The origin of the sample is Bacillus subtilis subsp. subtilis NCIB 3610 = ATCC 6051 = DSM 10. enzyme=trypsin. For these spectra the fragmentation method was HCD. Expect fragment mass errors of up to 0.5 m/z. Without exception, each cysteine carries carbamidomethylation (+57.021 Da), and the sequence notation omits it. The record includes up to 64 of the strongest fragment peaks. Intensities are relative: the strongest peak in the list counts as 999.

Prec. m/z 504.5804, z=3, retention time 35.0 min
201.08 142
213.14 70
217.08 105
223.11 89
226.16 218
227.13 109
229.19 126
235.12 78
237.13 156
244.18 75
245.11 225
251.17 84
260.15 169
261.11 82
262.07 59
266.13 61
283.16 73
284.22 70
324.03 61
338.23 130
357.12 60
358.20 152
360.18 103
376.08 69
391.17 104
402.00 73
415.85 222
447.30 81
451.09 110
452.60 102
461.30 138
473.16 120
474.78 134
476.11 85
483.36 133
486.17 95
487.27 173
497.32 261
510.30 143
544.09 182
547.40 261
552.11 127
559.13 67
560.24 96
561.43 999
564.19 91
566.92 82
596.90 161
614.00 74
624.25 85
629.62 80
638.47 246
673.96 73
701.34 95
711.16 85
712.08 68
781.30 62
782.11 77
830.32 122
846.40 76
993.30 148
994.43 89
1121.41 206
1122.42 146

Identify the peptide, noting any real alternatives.
AEHLLHEYQPGAF 99%

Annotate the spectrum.
201.08 [b2]; 226.16 [b4++]; 237.13 [y2]; 338.23 [b3]; 391.17 [y4]; 415.85 [b7++]; 451.09 [b4]; 474.78 [y8++]; 497.32 [b8++]; 561.43 [b9++]; 564.19 [b5]; 638.47 [b11++]; 673.96 [b12++]; 701.34 [b6]; 830.32 [b7]; 993.30 [b8]; 994.43 [b8 isotope]; 1121.41 [b9]; 1122.42 [b9 isotope]

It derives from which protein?
Isochorismate synthase DhbC (dhbC, P45744), residues 12 to 24.

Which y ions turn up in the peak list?
y2, y4 and y8.